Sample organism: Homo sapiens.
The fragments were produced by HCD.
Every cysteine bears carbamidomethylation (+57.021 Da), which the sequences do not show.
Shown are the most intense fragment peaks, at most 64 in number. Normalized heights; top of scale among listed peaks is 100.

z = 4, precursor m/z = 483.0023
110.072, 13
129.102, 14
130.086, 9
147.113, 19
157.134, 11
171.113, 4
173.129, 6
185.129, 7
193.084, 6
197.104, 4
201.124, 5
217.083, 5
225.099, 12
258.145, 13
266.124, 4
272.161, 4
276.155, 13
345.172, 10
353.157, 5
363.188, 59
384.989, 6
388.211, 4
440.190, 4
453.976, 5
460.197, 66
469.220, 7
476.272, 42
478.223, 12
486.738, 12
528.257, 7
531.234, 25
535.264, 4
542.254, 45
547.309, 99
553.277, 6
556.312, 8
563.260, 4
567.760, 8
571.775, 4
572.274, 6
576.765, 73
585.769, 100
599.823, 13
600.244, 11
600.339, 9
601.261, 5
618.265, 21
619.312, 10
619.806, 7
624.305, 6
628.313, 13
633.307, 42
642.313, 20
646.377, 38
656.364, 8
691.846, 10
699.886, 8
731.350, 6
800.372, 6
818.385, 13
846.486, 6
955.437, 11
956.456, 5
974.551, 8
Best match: RGMDASLSHQSLVALSEK (0.99)
PTMs: none
Precursor mass error: +0.8 ppm
Matched intensity: 87%
Backbone bonds with an ion: 15 of 17
Taxon: Homo sapiens
Residues whose order the peaks leave open: R1-M3
Annotation:
- H immonium, 110.072
- y1-H2O, 129.102
- y1-NH3, 130.086
- y1, 147.113
- int(AL-CO), 157.134
- int(VA), 171.113
- int(SL-CO), 173.129
- int(AL), 185.129
- b2-NH3, 197.104
- int(SL), 201.124
- int(SE), 217.083
- int(SH), 225.099
- y2-H2O, 258.145
- b5++, 266.124
- int(ASL), 272.161
- y2, 276.155
- b3, 345.172
- int(SHQ), 353.157
- y3, 363.188
- int(SHQS), 440.190
- b4, 460.197
- b9-H2O++, 469.220
- y4, 476.272
- b9++, 478.223
- b5, 531.234
- b10++, 542.254
- y5, 547.309
- y10++, 556.312
- b11-H2O++, 576.765
- b11++, 585.769
- y11++, 599.823
- b6, 618.265
- b12-H2O++, 633.307
- b12++, 642.313
- y6, 646.377
- y12++, 656.364
- b13++, 691.846
- y13++, 699.886
- b7, 731.350
- b8-H2O, 800.372
- b8, 818.385
- y8, 846.486
- b9, 955.437
- y9, 974.551